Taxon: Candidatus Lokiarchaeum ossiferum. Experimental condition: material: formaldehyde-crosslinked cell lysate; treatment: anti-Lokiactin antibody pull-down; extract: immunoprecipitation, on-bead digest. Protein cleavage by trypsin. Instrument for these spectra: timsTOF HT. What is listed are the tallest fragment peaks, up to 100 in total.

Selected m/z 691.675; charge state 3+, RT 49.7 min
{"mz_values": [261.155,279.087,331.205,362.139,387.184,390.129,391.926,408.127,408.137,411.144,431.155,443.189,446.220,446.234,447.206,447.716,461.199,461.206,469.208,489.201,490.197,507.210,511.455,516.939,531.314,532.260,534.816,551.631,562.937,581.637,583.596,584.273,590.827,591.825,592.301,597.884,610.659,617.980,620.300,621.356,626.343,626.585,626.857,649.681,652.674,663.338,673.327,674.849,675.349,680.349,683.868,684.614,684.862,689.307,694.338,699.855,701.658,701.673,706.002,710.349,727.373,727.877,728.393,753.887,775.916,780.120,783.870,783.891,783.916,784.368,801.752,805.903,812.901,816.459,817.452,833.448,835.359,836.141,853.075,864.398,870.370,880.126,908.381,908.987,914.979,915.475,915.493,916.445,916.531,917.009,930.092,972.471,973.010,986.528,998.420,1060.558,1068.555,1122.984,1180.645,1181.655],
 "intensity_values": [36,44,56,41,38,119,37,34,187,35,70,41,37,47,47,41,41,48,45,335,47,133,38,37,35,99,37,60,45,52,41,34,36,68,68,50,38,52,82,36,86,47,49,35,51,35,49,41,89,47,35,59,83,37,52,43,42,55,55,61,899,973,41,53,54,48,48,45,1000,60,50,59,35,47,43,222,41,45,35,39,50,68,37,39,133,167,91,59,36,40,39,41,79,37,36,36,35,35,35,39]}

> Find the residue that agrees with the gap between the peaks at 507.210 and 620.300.
The peaks are 113.090 apart, matching leucine or isoleucine (L/I) with residue mass 113.084.

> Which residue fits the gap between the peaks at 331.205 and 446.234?
A residue mass of 115.027, that of aspartate (D), matches the observed gap of 115.029.

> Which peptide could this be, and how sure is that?
1. EDYVISDALNHGSIIDGVR - 99%

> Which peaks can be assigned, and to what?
[(331.205, "y3"), (390.129, "b3-H2O"), (408.137, "b3"), (446.234, "y4"), (489.201, "b4-H2O"), (507.210, "b4"), (590.827, "y11 2+"), (592.301, "a5"), (620.300, "b5"), (626.343, "y12 2+"), (674.849, "y13-H2O 2+"), (675.349, "y13-NH3 2+"), (683.868, "y13 2+"), (689.307, "b6-H2O"), (727.373, "y14 2+"), (727.877, "y14 2+ isotope"), (783.916, "y15 2+"), (816.459, "y8"), (833.448, "y16 2+"), (914.979, "y17 2+"), (915.475, "y17 2+ isotope"), (1180.645, "y11"), (1181.655, "y11 isotope")]

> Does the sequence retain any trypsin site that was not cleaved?
It has none.

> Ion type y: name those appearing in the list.
y3, y4, y8, y11, y12, y13, y14, y15, y16 and y17.

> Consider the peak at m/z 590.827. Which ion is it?
mz=590.827; ion=y11 2+; description=the last 11 residues (LNHGSIIDGVR), charge 2+